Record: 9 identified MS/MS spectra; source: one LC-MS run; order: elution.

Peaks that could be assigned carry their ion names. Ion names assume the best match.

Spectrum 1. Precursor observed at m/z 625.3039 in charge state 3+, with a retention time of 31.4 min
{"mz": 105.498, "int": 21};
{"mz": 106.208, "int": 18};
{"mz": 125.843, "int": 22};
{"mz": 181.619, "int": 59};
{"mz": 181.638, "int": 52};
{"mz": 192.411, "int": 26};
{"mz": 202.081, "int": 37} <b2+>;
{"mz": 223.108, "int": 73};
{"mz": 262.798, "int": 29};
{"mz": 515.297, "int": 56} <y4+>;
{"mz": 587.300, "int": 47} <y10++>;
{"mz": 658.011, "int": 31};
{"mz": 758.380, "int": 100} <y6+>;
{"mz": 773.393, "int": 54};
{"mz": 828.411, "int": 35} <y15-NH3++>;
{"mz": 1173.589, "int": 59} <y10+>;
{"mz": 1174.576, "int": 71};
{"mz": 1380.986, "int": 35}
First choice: NSQNSAVSNTLQDDRPK (90%)
Chemical formula: C74H124N26O31 | Theoretical neutral mass: 1872.8926 Da | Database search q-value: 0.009 | Residues the ladder does not order: N1-S2, Q3-V7, S8-L11, Q12-D13, D14-K17

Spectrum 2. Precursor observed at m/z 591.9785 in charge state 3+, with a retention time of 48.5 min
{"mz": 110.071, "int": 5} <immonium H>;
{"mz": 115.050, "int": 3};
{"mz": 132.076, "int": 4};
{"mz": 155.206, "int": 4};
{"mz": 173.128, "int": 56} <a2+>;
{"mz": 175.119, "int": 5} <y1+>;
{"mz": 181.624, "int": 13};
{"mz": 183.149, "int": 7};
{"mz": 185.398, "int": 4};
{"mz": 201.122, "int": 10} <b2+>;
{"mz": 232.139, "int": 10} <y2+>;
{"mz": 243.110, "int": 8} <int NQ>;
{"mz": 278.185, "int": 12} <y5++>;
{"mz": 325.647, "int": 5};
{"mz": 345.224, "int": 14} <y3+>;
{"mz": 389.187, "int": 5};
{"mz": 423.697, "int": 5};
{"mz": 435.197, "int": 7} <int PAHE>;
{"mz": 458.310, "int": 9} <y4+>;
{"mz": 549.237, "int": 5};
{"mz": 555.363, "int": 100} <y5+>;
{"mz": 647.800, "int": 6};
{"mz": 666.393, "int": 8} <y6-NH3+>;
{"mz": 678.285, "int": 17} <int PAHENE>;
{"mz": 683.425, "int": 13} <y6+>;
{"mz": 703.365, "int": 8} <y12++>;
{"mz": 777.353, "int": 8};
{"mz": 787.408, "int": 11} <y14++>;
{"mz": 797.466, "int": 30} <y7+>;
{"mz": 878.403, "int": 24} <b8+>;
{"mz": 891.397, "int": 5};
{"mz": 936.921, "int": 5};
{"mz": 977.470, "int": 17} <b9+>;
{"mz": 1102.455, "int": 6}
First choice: SLPAHENEVNQPIIGR (99%)
Chemical formula: C76H124N24O25 | Theoretical neutral mass: 1772.9169 Da | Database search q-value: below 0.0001 | Residues the ladder does not order: S1-L2, P3-A4, H5-E8

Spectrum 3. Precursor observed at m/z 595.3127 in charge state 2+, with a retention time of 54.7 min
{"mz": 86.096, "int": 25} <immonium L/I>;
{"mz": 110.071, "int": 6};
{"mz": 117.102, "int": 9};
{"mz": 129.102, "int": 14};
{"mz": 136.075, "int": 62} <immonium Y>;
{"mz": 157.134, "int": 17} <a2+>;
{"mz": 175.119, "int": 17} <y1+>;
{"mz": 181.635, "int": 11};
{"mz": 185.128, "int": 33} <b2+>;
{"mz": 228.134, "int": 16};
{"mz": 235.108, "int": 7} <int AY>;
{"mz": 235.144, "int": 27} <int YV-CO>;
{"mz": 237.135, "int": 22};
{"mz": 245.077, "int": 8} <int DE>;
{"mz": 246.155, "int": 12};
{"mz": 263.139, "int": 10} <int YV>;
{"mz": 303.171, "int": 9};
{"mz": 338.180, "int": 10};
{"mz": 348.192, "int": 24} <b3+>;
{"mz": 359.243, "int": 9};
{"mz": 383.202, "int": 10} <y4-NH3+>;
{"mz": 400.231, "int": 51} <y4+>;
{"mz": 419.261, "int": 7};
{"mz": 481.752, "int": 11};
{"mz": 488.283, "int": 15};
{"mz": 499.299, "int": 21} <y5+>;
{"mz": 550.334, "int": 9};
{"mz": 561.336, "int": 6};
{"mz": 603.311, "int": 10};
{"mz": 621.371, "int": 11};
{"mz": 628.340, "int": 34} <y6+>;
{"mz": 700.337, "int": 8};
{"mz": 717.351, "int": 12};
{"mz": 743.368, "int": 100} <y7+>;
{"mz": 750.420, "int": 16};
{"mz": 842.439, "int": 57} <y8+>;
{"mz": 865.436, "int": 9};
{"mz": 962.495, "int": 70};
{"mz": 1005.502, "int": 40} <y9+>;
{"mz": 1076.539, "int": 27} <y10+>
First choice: IAYVDEVPAGR (99%)
Chemical formula: C53H84N14O17 | Theoretical neutral mass: 1188.6139 Da | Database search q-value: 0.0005 | Residues the ladder does not order: P8-G10

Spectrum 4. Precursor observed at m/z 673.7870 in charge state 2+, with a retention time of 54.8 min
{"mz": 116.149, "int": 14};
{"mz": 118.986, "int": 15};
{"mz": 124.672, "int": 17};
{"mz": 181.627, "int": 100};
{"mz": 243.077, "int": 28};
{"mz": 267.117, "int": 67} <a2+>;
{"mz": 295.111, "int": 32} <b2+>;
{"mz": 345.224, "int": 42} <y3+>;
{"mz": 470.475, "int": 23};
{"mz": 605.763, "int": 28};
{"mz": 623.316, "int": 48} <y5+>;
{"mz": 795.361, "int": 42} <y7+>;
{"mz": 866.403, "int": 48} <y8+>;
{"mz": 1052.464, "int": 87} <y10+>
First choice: M(+15.99)FGEAGDYDGIR (90%)
Chemical formula: C57H83N15O21S | Theoretical neutral mass: 1345.5609 Da | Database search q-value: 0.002 | Residues the ladder does not order: M1-F2, G3-E4, G6-D7, Y8-D9, G10-R12

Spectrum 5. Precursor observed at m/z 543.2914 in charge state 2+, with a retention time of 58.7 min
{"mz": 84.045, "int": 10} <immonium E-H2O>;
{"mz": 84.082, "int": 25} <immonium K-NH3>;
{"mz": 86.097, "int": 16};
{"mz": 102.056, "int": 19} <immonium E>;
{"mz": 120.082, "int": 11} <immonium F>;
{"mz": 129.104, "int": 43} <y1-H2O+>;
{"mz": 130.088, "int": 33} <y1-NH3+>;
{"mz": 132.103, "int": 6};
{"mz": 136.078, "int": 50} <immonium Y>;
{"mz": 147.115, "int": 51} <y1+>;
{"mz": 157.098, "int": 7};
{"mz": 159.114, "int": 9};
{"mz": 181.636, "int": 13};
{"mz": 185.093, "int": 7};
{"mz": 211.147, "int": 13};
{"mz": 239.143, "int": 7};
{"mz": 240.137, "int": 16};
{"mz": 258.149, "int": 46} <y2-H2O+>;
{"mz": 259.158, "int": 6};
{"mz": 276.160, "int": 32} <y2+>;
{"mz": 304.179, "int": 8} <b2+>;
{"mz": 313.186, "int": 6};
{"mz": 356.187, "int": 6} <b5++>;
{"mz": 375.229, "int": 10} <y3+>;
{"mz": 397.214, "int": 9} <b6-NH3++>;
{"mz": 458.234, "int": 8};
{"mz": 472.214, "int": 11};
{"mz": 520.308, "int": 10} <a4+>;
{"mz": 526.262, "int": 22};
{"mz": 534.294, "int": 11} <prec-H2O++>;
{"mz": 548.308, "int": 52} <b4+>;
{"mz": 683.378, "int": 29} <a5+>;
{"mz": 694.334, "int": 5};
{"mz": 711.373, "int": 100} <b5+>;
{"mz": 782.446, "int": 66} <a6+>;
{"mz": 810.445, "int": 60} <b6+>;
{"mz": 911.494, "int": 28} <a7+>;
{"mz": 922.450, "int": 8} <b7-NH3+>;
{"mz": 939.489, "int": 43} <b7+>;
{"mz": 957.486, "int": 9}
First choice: RFPFYVEK (99%)
Chemical formula: C54H76N12O12 | Theoretical neutral mass: 1084.5706 Da | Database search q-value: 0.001 | Residues the ladder does not order: R1-F2, P3-F4

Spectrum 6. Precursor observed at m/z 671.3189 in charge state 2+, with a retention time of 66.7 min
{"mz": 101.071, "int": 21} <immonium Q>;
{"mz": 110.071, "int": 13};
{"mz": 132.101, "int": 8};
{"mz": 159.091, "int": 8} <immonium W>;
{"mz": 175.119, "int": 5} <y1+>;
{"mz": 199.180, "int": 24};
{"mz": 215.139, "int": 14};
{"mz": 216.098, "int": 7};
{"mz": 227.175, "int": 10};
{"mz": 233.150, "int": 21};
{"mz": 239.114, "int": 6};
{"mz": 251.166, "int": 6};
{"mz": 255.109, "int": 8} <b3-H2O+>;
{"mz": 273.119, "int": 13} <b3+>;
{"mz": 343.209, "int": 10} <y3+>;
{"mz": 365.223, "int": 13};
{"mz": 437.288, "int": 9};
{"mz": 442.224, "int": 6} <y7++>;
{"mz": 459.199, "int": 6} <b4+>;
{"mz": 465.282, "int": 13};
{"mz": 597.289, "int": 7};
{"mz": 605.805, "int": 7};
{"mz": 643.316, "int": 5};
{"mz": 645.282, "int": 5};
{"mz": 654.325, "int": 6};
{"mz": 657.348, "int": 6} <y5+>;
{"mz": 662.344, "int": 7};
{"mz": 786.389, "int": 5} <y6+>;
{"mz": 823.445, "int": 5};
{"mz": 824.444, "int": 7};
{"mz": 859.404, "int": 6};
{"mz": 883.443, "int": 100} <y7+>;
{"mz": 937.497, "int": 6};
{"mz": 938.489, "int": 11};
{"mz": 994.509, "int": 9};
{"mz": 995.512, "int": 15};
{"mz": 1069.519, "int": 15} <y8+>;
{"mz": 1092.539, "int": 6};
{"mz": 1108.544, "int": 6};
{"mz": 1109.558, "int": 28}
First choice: GSQWPEQWPAR (99%)
Chemical formula: C61H84N18O17 | Theoretical neutral mass: 1340.6262 Da | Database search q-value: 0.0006 | Residues the ladder does not order: G1-Q3, Q7-W8, P9-A10

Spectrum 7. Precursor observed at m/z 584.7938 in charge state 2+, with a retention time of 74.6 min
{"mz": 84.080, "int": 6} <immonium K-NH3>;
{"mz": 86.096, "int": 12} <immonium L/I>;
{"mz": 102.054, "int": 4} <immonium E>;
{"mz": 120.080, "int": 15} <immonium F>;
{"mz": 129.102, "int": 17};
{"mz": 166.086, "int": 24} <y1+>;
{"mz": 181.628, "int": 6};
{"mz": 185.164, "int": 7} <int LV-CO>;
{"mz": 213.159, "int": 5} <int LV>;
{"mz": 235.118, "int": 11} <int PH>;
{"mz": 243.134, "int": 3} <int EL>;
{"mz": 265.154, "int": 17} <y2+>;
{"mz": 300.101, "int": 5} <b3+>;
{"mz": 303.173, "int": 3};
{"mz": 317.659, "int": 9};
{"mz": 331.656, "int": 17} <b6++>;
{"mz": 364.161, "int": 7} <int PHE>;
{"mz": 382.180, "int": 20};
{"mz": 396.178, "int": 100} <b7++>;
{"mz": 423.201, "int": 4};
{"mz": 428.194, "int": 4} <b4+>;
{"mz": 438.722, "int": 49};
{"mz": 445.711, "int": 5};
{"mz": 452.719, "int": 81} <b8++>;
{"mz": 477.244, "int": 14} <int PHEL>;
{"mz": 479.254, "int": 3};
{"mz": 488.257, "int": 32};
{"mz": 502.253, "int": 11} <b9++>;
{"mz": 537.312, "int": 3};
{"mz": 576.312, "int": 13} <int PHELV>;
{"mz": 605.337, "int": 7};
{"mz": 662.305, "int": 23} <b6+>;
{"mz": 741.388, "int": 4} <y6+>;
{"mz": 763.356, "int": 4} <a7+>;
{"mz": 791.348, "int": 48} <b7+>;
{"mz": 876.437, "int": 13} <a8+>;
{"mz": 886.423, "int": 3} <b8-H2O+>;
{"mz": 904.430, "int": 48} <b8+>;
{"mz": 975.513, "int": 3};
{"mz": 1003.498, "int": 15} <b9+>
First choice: (-17.03)-QGMKPHELVF (99%)
Chemical formula: C54H81N13O14S | Theoretical neutral mass: 1167.5747 Da | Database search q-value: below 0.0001 | Residues the ladder does not order: Q1-M3, P5-H6

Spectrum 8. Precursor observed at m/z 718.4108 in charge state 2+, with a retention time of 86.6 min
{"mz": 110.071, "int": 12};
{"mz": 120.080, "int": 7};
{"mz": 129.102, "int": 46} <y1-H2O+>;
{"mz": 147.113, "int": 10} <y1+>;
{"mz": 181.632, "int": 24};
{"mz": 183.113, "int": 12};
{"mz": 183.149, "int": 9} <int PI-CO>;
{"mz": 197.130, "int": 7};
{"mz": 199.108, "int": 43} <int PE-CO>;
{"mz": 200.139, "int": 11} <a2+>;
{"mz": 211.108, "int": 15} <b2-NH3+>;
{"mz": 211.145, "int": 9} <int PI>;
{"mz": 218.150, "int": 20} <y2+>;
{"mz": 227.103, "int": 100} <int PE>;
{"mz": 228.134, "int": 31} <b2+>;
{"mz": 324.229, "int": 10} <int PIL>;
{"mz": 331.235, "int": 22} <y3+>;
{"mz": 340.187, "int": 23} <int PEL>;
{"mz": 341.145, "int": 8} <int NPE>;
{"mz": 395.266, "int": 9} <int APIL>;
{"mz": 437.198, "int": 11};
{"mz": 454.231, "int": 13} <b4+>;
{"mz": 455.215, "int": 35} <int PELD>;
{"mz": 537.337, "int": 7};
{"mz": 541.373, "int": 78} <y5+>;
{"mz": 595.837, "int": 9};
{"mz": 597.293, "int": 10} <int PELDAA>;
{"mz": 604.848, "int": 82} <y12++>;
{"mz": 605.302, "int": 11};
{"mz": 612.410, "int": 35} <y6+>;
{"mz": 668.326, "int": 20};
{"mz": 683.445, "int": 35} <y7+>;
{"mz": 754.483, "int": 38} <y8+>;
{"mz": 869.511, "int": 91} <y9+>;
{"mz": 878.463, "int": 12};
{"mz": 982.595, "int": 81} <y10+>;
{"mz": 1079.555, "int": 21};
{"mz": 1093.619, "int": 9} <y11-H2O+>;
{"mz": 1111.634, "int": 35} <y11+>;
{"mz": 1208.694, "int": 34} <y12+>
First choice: LNPELDAAAPILAK (99%)
Chemical formula: C65H110N16O20 | Theoretical neutral mass: 1434.8082 Da | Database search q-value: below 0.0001 | Residues the ladder does not order: L1-N2, P10-I11

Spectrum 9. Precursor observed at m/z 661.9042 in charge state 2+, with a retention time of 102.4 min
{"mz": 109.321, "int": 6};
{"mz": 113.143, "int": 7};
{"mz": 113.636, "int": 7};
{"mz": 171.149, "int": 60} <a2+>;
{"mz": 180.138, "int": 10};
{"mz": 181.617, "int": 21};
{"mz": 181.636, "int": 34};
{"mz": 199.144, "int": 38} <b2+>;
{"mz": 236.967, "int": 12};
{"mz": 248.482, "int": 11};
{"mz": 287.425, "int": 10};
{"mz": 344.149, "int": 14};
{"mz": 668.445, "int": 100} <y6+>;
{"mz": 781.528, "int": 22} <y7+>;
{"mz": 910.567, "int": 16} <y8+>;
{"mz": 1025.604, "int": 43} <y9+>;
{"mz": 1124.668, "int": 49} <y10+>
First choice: VVVDELPLAIVR (90%)
Chemical formula: C61H107N15O17 | Theoretical neutral mass: 1321.7969 Da | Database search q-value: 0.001 | Residues the ladder does not order: P7-R12

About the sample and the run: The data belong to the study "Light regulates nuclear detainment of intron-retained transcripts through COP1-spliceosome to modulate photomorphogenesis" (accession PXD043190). Taxon: Arabidopsis thaliana. The sample: genotype: DCS1 overexpression (YFP tag); treatment: immunoprecipitation bait DCS1 (YFP tag). Protease: trypsin. Instrument and fragmentation method: Orbitrap Fusion, HCD.